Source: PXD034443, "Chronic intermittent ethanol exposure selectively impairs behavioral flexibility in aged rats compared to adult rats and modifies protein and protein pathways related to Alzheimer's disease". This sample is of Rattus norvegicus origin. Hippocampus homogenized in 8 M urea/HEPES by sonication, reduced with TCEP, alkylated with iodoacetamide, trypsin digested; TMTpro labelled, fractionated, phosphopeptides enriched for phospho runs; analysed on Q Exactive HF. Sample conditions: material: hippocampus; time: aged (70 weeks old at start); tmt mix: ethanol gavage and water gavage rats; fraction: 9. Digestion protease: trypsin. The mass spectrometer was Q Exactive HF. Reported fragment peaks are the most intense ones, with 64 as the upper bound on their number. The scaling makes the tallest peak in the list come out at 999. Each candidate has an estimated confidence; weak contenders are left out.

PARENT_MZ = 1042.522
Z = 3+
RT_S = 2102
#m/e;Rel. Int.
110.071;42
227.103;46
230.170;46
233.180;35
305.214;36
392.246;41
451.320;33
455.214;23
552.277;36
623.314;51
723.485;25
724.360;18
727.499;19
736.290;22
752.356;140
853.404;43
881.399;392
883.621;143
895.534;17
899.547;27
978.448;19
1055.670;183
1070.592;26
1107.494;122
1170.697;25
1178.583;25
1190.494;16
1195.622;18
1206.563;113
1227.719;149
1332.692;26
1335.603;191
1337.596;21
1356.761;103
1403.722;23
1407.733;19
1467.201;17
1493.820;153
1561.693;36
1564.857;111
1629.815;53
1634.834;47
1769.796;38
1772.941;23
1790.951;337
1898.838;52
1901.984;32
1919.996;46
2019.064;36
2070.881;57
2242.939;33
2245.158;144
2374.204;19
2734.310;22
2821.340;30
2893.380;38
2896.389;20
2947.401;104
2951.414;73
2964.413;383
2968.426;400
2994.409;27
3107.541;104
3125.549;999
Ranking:
1. [TMTpro]-SC[Carbamidomethyl]AEEPEVEPEAHEGDGDK[TMTpro]K[TMTpro] (high)
Formula: C113[13C]21H212N28[15N]6O48S
Calculated monoisotopic mass: 3124.5441 Da
Intensity explained: 71%
Bonds covered: 17 of 19
Protein: Hepatoma-derived growth factor (Hdgf, Q8VHK7)
Taxon: Rattus norvegicus
Observed mass: 3124.544 Da
Stretches of unproven order: P10-E11, G17-D18
Peaks accounted for:
- 110.071: immonium H
- 227.103: EP internal
- 305.214: whole tag
- 392.246: b1
- 451.320: y1
- 455.214: EPEV internal
- 552.277: b2
- 623.314: b3
- 724.360: a4
- 752.356: b4
- 853.404: a5
- 881.399: b5
- 883.621: y2
- 978.448: b6
- 1055.670: y4
- 1107.494: b7
- 1170.697: y5
- 1206.563: b8
- 1227.719: y6
- 1335.603: b9
- 1356.761: y7
- 1493.820: y8
- 1561.693: b11
- 1564.857: y9
- 1769.796: b13
- 1772.941: y11-H2O
- 1790.951: y11
- 1898.838: b14
- 1901.984: y12-H2O
- 1919.996: y12
- 2019.064: y13
- 2070.881: b16
- 2242.939: b18
- 2245.158: y15
- 2374.204: y16
- 2734.310: y19
- 3125.549: prec